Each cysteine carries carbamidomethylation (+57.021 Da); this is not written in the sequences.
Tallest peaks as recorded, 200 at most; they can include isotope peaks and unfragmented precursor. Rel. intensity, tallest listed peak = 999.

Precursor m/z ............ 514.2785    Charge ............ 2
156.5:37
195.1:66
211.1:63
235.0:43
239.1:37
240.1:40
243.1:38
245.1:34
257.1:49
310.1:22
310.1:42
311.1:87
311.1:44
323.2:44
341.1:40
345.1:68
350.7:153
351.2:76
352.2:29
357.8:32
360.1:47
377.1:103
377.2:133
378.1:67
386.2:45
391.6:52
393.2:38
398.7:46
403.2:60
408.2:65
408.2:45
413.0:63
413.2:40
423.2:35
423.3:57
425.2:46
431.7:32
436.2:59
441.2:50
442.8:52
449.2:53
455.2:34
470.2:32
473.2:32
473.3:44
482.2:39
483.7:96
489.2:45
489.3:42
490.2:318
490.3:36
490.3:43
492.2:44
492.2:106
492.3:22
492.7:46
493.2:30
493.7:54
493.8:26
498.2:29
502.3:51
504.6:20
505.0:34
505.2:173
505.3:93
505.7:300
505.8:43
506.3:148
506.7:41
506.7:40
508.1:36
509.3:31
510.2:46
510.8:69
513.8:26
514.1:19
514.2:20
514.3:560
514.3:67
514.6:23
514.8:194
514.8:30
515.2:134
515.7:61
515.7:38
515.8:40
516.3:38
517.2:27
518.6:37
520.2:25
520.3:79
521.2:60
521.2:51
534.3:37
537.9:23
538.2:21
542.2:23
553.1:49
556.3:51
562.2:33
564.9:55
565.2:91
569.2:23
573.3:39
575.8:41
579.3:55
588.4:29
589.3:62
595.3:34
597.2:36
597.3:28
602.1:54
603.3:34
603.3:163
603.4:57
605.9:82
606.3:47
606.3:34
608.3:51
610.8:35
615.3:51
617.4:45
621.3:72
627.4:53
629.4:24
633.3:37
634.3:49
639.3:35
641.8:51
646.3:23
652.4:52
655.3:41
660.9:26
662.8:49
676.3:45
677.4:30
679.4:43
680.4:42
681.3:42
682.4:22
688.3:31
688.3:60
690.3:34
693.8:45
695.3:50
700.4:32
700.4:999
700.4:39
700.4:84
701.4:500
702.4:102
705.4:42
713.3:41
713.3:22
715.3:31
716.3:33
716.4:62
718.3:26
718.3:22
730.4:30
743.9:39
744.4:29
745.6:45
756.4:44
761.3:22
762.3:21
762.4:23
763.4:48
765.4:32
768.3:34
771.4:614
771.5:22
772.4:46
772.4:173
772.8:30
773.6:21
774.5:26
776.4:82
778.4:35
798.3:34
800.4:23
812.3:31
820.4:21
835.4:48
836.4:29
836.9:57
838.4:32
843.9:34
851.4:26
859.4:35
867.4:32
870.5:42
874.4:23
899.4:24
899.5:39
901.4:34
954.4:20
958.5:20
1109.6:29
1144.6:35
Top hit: QQAPLISDR [99%]
Theoretical neutral mass: 1026.5458 Da
Explained intensity: 25%
Protein: Cytochrome b559 subunit alpha (psbE, P05333)
Stretches of unproven order: S7-R9
Ions assigned: 239.1 b_2-H2O, 240.1 b_2-NH3, 257.1 b_2, 310.1 b_3-H2O, 311.1 b_3-NH3, 350.7 y_6++, 377.2 y_3, 408.2 b_4-NH3, 425.2 b_4, 490.2 y_4, 505.2 p-H2O++, 520.3 b_5-H2O, 603.3 y_5, 633.3 b_6-H2O, 634.3 b_6-NH3, 700.4 y_6, 771.4 y_7, 835.4 b_8-H2O, 899.5 y_8

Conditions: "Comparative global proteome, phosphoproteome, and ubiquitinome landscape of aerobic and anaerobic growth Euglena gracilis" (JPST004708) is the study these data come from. The sample is from Euglena gracilis. Sample details: strain: NIES-48; material: cells; treatment: anaerobic (sealed, dark, no shaking, 2 days); medium: nitrogen-free modified Cramer-Myers medium pH 3.5; extract: K-epsilon-GG ubiquitin remnant peptide enrichment; method: timsTOF HT, 60 min gradient, DDA. Digestion: trypsin. Fragment tolerance: 0.5 m/z.